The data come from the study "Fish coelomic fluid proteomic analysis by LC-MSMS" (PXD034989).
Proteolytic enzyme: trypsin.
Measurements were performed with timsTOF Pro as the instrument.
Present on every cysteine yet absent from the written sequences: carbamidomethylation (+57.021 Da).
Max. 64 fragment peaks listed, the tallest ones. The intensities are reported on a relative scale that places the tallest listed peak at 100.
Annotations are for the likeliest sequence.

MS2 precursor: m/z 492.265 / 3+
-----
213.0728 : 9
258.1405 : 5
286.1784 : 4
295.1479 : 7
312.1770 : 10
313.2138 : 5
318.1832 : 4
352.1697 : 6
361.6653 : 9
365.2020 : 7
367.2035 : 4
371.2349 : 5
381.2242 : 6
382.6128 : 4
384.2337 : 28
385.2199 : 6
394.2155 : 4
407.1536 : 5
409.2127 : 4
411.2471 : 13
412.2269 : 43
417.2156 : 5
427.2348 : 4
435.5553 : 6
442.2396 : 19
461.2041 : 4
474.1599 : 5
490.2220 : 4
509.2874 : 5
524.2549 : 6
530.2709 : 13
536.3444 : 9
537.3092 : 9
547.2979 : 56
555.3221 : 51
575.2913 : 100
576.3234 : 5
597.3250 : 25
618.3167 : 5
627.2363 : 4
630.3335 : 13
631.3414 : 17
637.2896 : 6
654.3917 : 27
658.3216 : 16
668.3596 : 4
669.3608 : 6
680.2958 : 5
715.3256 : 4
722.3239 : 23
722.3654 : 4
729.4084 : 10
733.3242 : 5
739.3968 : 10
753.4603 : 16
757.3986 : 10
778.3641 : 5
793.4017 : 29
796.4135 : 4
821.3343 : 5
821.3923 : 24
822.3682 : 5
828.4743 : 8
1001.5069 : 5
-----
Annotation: 385.2199 = y3, 442.2396 = y4, 555.3221 = y5, 654.3917 = y6, 753.4603 = y7, 412.2269 = b4, 575.2913 = b5, 722.3239 = b6, 361.6653 = b6²⁺, 821.3923 = b7, 367.2035 = y3-H2O, 537.3092 = y5-H2O, 394.2155 = b4-H2O, 757.3986 = b7-CH4SO, 384.2337 = a4, 547.2979 = a5, 793.4017 = a7
ID: RPSAYM[+15.9949]VVLGTHK [very high, 99%]
Elemental formula: C65H107N19O18S; Monoisotopic mass: 1473.7762 Da; Share of listed intensity explained: 58%; Backbone bonds with an ion: 7 of 12; Protein: Plasminogen (LOC115174819, A0A673Z8P0); Residues: 650-662; Observed mass: 1473.773 Da